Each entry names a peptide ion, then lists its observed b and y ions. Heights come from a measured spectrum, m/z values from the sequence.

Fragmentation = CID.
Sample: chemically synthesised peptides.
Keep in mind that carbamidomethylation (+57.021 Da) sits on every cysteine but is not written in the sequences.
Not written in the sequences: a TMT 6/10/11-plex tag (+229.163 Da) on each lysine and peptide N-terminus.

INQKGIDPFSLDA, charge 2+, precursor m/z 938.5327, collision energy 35
343.254	20 [b1];
457.297	20 [b2];
556.863	50 [b6²⁺];
585.356	20 [b3];
614.377	1000 [b7²⁺];
649.319	170 [y6];
662.903	20 [b8²⁺];
736.437	110 [b9²⁺];
764.346	10 [y7];
779.953	80 [b10²⁺];
836.495	100 [b11²⁺];
877.430	10 [y8];
894.009	760 [b12²⁺];
999.635	20 [b5];
1112.719	60 [b6];
1227.746	440 [b7];
1291.710	20 [y10];
1533.811	20 [y12]

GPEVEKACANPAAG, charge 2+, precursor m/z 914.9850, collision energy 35
287.192	10 [b1];
315.166	20 [y4];
513.287	80 [b3];
585.350	50 [b7²⁺];
612.355	40 [b4];
665.365	140 [b8²⁺];
700.884	120 [b9²⁺];
741.398	80 [b5];
757.906	1000 [b10²⁺];
806.432	270 [b11²⁺];
841.950	870 [b12²⁺];
877.469	730 [b13²⁺];
1088.572	60 [y9];
1098.656	40 [b6];
1169.693	50 [b7];
1217.615	30 [y10];
1316.683	40 [y11];
1329.724	20 [b8];
1400.761	40 [b9];
1514.804	100 [b10];
1542.778	20 [y13]

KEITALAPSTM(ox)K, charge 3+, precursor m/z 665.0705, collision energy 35
415.281	60 [b3²⁺];
440.244	12 [y6²⁺];
465.805	48 [b4²⁺];
501.323	179 [b5²⁺];
557.865	1000 [b6²⁺];
593.384	524 [b7²⁺];
624.359	36 [y3];
641.910	12 [b8²⁺];
685.426	24 [b9²⁺];
711.391	60 [y4];
735.950	24 [b10²⁺];
808.444	583 [y5];
809.468	274 [b11²⁺];
829.555	12 [b3];
879.481	107 [y6];
930.602	12 [b4];
992.565	24 [y7];
1001.640	36 [b5];
1063.602	12 [y8];
1114.724	71 [b6];
1164.650	12 [y9];
1185.761	214 [b7]

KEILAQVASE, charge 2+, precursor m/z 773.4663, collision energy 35
507.342	120 [b5²⁺];
533.257	10 [y5];
571.371	930 [b6²⁺];
587.428	30 [b1];
620.905	1000 [b7²⁺];
656.424	710 [b8²⁺];
699.940	430 [b9²⁺];
716.471	90 [b2];
717.378	40 [y7];
829.555	50 [b3];
830.462	20 [y8];
942.639	80 [b4];
1013.676	100 [b5];
1141.734	70 [b6];
1240.803	30 [b7];
1311.840	10 [b8]

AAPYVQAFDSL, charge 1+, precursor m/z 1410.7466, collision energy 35
632.361	140 [b4];
680.325	10 [y6];
731.429	240 [b5];
859.488	320 [b6];
930.525	310 [b7];
1039.510	140 [y9];
1077.593	250 [b8];
1110.547	100 [y10];
1192.620	1000 [b9];
1279.652	240 [b10]

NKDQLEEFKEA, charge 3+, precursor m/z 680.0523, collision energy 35
344.213	20 [b1];
351.239	30 [b2²⁺];
408.753	1000 [b3²⁺];
472.782	240 [b4²⁺];
529.324	190 [b5²⁺];
576.355	100 [y3];
593.845	230 [b6²⁺];
658.367	350 [b7²⁺];
723.424	180 [y4];
731.901	80 [b8²⁺];
816.498	50 [b3];
847.972	60 [y10²⁺];
852.466	160 [y5];
944.557	30 [b4];
981.509	120 [y6];
1057.641	20 [b5];
1094.593	50 [y7];
1186.683	20 [b6];
1222.652	150 [y8];
1315.726	10 [b7];
1337.679	10 [y9]

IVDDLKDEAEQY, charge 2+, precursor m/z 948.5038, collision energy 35
343.254	131 [b1];
439.182	12 [y3];
442.323	393 [b2];
510.219	12 [y4];
556.277	48 [y7²⁺];
557.350	512 [b3];
571.863	143 [b6²⁺];
612.819	24 [y8²⁺];
629.376	1000 [b7²⁺];
639.262	24 [y5];
670.333	24 [y9²⁺];
672.377	726 [b4];
693.898	357 [b8²⁺];
729.416	333 [b9²⁺];
754.289	12 [y6];
777.380	24 [y11²⁺];
785.461	226 [b5];
793.938	821 [b10²⁺];
857.967	929 [b11²⁺];
1111.547	107 [y7];
1142.719	71 [b6];
1224.631	583 [y8];
1257.745	83 [b7];
1339.658	428 [y9];
1386.788	24 [b8];
1454.685	107 [y10];
1457.825	36 [b9];
1553.753	143 [y11];
1586.868	71 [b10]